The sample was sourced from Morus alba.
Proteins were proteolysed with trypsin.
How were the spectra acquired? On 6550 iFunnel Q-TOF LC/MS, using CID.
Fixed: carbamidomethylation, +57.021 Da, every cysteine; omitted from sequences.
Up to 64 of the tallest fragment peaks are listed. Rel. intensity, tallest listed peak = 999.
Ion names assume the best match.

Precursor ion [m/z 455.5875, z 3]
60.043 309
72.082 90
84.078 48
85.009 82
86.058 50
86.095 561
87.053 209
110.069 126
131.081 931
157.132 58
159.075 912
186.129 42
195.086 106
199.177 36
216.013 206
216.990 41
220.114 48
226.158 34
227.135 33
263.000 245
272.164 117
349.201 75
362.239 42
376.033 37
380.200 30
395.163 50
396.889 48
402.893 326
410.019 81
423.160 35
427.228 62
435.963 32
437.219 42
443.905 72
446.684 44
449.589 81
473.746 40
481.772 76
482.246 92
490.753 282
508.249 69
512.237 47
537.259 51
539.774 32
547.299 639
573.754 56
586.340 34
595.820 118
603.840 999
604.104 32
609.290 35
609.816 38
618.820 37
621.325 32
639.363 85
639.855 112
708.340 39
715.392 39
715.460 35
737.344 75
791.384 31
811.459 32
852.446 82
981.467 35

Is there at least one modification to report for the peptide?
No reportable modification.

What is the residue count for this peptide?
It has 11 residues.

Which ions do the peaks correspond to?
m/z 586.340: y(4)
m/z 715.392: y(5) +E
m/z 852.446: y(6) +H
m/z 490.753: y(7)(2+) +Q
m/z 547.299: y(8)(2+) +I
m/z 603.840: y(9)(2+) +L
m/z 402.893: y(9)(3+)
m/z 639.363: y(10)(2+) +A
m/z 159.075: b(2) +SA
m/z 272.164: b(3) +L
m/z 609.816: b(10)(2+)
m/z 227.135: y(2)-NH3
m/z 482.246: y(7)-NH3(2+)
m/z 60.043: a(1)
m/z 131.081: a(2)
m/z 449.589: parent-H2O(3+)
m/z 508.249: internal IQHE
m/z 609.290: internal HEWR
m/z 86.095: immonium L/I
m/z 110.069: immonium H

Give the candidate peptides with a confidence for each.
SALIQHEWRPK
Confidence: 0.99
Also possible: none in contention